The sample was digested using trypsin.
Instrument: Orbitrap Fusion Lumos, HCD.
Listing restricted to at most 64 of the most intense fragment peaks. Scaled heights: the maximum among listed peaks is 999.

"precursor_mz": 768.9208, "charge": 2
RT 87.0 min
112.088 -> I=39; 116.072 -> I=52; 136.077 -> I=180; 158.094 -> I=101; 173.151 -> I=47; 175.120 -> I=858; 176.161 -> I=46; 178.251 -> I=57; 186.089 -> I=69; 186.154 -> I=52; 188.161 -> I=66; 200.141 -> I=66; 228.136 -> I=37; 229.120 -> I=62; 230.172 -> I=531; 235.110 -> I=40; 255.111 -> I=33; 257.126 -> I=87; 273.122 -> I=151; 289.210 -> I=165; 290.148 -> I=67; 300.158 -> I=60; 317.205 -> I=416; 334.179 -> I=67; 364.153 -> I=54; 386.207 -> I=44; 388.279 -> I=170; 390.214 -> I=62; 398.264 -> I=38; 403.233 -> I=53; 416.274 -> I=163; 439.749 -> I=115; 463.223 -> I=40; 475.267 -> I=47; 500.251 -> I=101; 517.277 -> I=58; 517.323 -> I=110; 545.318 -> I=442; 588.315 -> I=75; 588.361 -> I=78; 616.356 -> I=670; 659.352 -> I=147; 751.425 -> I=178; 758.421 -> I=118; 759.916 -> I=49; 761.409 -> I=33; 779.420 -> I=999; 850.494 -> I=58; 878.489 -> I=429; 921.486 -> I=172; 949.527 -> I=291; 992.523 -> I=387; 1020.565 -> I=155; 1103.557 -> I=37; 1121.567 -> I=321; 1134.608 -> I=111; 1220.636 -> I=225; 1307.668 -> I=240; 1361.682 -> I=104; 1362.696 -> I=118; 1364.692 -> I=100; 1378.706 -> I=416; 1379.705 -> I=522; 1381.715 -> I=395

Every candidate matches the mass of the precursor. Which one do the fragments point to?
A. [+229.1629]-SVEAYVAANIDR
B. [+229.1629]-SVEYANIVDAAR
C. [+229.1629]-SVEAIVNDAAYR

A, that is, [+229.1629]-SVEAYVAANIDR.

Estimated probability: 99%
Peak annotations: 112.088 [imm. R-NH3], 136.077 [imm. Y], 158.094 [y1-NH3], 175.120 [y1], 186.089 [internal AN], 200.141 [internal NI-CO], 228.136 [internal NI], 229.120 [internal VE], 230.172 [intact tag], 235.110 [internal AY], 257.126 [internal AAN], 273.122 [y2-NH3], 289.210 [a1], 290.148 [y2], 300.158 [internal VEA], 317.205 [b1], 334.179 [internal AYV], 364.153 [internal EAY], 386.207 [y3-NH3], 388.279 [a2], 398.264 [b2-H2O], 403.233 [y3], 416.274 [b2], 463.223 [internal VEAY], 500.251 [y4-NH3], 517.277 [y4], 517.323 [a3], 545.318 [b3], 588.315 [y5], 588.361 [a4], 616.356 [b4], 659.352 [y6], 751.425 [a5], 758.421 [y7], 759.916 [parent-H2O^2], 761.409 [b5-H2O], 779.420 [b5], 850.494 [a6], 878.489 [b6], 921.486 [y8], 949.527 [b7], 992.523 [y9], 1020.565 [b8], 1103.557 [y10-H2O], 1121.567 [y10], 1134.608 [b9], 1220.636 [y11]